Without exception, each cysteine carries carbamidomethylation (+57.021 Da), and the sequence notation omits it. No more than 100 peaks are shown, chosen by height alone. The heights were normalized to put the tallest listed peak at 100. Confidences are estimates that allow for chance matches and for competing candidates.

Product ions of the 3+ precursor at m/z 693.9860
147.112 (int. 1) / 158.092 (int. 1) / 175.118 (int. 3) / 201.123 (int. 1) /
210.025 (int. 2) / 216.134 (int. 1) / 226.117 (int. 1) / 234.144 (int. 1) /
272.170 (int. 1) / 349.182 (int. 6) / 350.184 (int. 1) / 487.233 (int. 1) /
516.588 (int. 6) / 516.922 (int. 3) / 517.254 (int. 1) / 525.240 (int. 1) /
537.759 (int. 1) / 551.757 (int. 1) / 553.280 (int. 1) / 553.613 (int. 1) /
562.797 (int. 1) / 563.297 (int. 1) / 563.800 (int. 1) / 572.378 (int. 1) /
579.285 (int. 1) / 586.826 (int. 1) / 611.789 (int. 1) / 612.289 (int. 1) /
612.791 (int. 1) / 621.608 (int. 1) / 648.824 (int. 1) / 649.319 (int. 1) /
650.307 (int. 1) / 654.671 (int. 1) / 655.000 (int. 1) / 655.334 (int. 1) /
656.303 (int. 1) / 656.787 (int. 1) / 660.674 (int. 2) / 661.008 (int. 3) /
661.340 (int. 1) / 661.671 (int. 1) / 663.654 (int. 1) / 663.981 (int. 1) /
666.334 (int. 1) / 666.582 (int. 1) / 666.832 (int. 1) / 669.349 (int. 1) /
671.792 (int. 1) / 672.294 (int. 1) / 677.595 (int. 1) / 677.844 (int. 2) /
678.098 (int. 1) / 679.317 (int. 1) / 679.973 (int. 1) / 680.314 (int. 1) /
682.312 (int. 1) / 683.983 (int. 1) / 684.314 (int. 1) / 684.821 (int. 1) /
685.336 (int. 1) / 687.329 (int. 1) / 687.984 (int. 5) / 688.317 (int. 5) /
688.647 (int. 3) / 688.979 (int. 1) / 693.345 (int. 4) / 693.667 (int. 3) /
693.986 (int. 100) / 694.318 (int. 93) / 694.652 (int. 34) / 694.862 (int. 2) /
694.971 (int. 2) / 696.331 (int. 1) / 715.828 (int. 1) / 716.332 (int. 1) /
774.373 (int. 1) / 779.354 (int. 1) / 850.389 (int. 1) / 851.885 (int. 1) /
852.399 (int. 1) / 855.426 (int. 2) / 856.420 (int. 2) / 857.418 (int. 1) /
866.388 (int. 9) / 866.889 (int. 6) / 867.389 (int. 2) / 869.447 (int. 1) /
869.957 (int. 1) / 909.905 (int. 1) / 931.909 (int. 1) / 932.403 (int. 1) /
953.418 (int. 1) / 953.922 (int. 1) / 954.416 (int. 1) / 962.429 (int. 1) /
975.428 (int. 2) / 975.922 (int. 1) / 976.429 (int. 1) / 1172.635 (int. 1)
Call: LSCGDRQREQAESVDSSR [99%]
PTMs: only the fixed ones; Formula: C79H134N30O34S; Monoisotopic mass: 2078.9399 Da; Order taken from the database: L1-S2, C3-D5, Q7-R8, S13-D15
Identified fragments: y1-NH3 = 158.092, y1 = 175.118, b2 = 201.123, y3 = 349.182, y3 M+1 = 350.184, b8++ = 487.233, b9++ = 551.757, y6 = 650.307, y12-H2O++ = 687.329, precursor-H2O+++ = 687.984, precursor-H2O+++ M+1 = 688.317, precursor-H2O+++ M+2 = 688.647, precursor-H2O+++ M+3 = 688.979, precursor+++ = 693.986, precursor+++ M+1 = 694.318, precursor+++ M+2 = 694.652, y12++ = 696.331, b12++ = 715.828, b12++ M+1 = 716.332, y13++ = 774.373, y7 = 779.354, y8 = 850.389, y15-NH3++ = 851.885, y15-NH3++ M+1 = 852.399, b15++ = 866.388, b15++ M+1 = 866.889, b15++ M+2 = 867.389, b16++ = 909.905, y16-NH3++ = 931.909, y16-NH3++ M+1 = 932.403, b17++ = 953.418, b17++ M+1 = 953.922, b17++ M+2 = 954.416, y17-NH3++ = 975.428, y17-NH3++ M+1 = 975.922, y17-NH3++ M+2 = 976.429

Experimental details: The sample was sourced from Mus musculus. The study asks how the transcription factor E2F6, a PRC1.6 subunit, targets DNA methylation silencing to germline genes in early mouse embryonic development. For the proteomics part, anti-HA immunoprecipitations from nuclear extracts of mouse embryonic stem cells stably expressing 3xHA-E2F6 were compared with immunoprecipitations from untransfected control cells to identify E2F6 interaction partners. Anti-HA microbead immunoprecipitation from 1 mg nuclear extract, SDS elution, methanol/ammonium acetate precipitation, trypsin digestion; nanoLC-MS/MS on EASY-nLC 1000 with Q Exactive Plus, 160 min gradient; Mascot/Proline identification, spectral count quantification. Sample details: strain: E14TG2a embryonic stem cells; material: nuclear extract; genotype: 3xHA-E2F6 expressing; treatment: anti-HA immunoprecipitation. Tandem mass spectra were obtained on Q Exactive Plus.